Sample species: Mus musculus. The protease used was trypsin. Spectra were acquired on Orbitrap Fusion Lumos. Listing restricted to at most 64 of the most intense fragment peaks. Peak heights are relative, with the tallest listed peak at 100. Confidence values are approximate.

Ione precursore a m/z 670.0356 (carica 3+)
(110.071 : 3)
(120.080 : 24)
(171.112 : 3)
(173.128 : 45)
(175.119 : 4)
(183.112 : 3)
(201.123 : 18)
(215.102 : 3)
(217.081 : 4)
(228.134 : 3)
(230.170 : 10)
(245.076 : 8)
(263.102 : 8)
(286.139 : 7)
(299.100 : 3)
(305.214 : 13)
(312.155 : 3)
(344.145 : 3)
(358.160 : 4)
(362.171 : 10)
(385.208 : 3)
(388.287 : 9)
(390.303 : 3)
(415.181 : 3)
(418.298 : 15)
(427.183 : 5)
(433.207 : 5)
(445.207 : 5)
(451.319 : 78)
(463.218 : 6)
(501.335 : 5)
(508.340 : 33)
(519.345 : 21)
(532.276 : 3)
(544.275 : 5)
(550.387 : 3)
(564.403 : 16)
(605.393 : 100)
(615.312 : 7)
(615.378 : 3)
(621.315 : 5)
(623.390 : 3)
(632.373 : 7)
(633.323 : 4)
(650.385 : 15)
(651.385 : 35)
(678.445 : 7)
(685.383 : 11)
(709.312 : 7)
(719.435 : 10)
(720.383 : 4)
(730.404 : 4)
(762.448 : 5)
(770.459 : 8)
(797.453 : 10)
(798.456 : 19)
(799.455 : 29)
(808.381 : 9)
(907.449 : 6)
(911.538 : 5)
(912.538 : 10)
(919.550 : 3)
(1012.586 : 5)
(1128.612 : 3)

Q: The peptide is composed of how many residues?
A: It contains 16 residues.

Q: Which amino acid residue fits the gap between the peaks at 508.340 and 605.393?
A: The residue matching the gap of 97.053 is proline (P), residue mass 97.053.

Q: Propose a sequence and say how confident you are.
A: TVFDVAVDELSLNPGK(+304.21) (0.99)

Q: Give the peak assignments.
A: {"immonium F": 120.080, "int(VA)": 171.112, "a2": 173.128, "b2-H2O": 183.112, "b2": 201.123, "int(DV)": 215.102, "int(DE-CO)": 217.081, "int(LN)": 228.134, "int(DE)": 245.076, "int(FD)": 263.102, "int(DVA)": 286.139, "tag ion": 305.214, "int(VDE)": 344.145, "int(DEL)": 358.160, "int(VFD)": 362.171, "int(DVAV)": 385.208, "int(AVDE)": 415.181, "int(FDVA)": 433.207, "b4-H2O": 445.207, "y1": 451.319, "b4": 463.218, "y2": 508.340, "b5-H2O": 544.275, "y3": 605.393, "b6-H2O": 615.312, "b6": 633.323, "y4": 719.435, "y6": 919.550}

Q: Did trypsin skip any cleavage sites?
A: None present.

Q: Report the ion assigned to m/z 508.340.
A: That's y2 at m/z 508.340, in other words the last 2 residues (GK), charge 1+.

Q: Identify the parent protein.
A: Hexokinase-2 (Hk2, O08528), residues 723 to 738.

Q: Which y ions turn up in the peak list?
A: y1, y2, y3, y4 and y6.